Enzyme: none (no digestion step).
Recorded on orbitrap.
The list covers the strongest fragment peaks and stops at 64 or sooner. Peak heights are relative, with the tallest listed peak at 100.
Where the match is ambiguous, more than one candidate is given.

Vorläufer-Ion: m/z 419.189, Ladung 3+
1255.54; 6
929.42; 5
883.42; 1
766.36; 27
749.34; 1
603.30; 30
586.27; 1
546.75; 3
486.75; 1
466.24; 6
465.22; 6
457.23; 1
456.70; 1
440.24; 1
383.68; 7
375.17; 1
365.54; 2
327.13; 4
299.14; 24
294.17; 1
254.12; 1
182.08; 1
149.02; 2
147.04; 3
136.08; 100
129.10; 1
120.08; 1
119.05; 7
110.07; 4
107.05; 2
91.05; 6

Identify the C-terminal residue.
Y, that is, tyrosine.

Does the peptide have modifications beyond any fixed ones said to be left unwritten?
No.

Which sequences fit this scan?
YYYYHRQY, firm, 99%

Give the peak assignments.
110.07,imm(H)
136.08,imm(Y)
182.08,y1
294.17,int. HR
299.14,a2
327.13,b2
375.17,y5-NH3^2
383.68,y5^2
456.70,y6-NH3^2
457.23,int. YHR
465.22,y6^2
466.24,y3
546.75,y7^2
586.27,y4-NH3
603.30,y4
749.34,y5-NH3
766.36,y5
929.42,y6
1255.54,precursor